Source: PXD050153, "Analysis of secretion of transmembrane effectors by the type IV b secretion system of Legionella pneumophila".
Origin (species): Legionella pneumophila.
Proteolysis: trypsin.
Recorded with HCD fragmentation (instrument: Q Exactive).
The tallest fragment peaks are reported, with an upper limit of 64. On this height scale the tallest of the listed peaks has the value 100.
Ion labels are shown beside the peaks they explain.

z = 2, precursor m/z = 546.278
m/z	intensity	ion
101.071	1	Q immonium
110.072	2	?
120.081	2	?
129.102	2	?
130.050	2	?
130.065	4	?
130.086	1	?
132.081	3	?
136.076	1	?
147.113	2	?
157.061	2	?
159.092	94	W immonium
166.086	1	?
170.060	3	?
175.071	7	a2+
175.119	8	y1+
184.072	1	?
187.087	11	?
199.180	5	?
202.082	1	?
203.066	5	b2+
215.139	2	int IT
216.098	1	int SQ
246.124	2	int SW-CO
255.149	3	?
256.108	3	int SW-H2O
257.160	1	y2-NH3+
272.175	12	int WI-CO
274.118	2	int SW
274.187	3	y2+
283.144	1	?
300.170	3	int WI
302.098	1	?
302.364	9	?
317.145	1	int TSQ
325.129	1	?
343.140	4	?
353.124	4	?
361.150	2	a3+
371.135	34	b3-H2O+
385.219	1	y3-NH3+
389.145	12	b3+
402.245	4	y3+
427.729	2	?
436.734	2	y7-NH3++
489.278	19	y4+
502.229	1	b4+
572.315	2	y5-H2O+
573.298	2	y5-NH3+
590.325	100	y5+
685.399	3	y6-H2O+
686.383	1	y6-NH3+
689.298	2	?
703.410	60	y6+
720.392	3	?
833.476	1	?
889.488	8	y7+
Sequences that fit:
- DSWITSQVR [almost certain, 99%]
Modified residues: none
Elemental formula: C47H74N14O16
Matched intensity: 84%
Bond coverage: 7 of 8
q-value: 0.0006